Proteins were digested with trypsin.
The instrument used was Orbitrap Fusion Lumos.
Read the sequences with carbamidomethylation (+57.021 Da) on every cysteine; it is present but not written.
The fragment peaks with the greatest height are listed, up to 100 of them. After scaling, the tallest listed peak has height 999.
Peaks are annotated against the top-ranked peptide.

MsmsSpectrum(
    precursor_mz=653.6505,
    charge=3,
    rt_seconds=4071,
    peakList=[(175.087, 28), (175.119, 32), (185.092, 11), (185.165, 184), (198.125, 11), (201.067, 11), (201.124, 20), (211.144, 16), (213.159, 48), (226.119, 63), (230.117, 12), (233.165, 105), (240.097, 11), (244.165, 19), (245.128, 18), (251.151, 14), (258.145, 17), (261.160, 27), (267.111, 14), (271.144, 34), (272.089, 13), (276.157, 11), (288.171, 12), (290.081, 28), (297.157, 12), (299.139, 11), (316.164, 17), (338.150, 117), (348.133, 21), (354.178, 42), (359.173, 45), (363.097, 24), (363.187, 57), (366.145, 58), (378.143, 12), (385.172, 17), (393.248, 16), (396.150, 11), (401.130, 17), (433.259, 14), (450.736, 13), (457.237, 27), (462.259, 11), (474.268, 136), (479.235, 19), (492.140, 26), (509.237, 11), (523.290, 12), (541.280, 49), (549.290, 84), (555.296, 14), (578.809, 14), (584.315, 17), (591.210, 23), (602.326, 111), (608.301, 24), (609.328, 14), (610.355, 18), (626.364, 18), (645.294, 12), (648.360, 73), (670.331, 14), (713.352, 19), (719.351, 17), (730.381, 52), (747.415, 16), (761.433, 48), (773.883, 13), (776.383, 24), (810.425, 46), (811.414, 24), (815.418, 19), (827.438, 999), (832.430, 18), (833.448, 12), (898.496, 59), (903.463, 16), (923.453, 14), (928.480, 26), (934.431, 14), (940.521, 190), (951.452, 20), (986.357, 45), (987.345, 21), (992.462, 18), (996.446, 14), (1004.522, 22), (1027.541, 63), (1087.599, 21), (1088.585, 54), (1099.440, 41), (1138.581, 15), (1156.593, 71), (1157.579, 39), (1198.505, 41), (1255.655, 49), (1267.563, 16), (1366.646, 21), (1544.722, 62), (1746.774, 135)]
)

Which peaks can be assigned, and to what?
| m/z | ion |
|---|---|
| 276.157 | y2 +EK |
| 363.187 | y3 +S |
| 462.259 | y4 +V |
| 549.290 | y5 +S |
| 648.360 | y6 +V |
| 761.433 | y7 +I |
| 898.496 | y8 +H |
| 1027.541 | y9 +E |
| 1156.593 | y10 +E |
| 1255.655 | y11 +V |
| 1544.722 | y13 +CE |
| 1746.774 | y15 +SD |
| 213.159 | b2 +LV |
| 1198.505 | b10 |
| 258.145 | y2-H2O |
| 316.164 | y6-NH3++ |
| 1138.581 | y10-H2O |
| 185.165 | a2 |
| 363.097 | int SDC |
| 378.143 | int EEH-H2O |
| 396.150 | int EEH |
| 492.140 | int SDCE |
| 509.237 | int EEHI |

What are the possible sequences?
  LVSDCEVEEHIVSVSEK, 99%

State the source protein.
Uncharacterized protein (g.2994, A0A1B6GF59, Cuerna arida), residues 131 to 147.

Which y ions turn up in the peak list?
y2, y3, y4, y5, y6, y7, y8, y9, y10, y11, y13 and y15.

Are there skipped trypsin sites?
No, none.

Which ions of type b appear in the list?
b2 and b10.